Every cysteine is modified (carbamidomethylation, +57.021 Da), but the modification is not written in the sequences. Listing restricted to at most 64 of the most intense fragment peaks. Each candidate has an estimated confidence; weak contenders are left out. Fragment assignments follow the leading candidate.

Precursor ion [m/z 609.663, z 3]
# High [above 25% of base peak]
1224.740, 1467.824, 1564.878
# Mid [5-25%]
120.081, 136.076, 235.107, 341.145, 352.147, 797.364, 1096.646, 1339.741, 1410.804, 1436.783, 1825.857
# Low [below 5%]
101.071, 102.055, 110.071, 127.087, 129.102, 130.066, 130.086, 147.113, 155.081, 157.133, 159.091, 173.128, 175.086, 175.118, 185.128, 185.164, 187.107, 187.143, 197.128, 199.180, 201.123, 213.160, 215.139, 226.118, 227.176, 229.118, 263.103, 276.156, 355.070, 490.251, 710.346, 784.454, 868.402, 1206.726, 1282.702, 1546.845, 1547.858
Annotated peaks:
* 147.113 = y1 +K
* 1224.740 = y10
* 1410.804 = y12 +AD
* 1467.824 = y13 +G
* 1564.878 = y14 +P
* 263.103 = b2 +DF
* 129.102 = y1-18
* 130.086 = y1-17
* 1206.726 = y10-18
* 1547.858 = y14-17
* 235.107 = a2
* 127.087 = internal PG-28
* 155.081 = internal PG
* 185.164 = internal VL-28
* 201.123 = internal VE-28
* 213.160 = internal VL
* 226.118 = internal PGA
* 229.118 = internal VE
* 341.145 = internal PGAD
* 102.055 = imm(E)
* 120.081 = imm(F)
Suggested sequence: DFPGADPLRDVEVLRK (0.90)
Modified residues: none
Theoretical neutral mass: 1825.9686 Da
Intensity explained: 69%
Cleavages seen: 5 of 15
Precursor neutral mass: 1825.967 Da

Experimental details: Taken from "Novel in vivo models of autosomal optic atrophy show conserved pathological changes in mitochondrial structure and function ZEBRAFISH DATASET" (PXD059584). Origin (species): Danio rerio. The sample: material: larval heads. Protein cleavage by trypsin. Spectrometer: Q Exactive. Where isotope peaks gave a fragment's charge, it was converted to its singly charged m/z.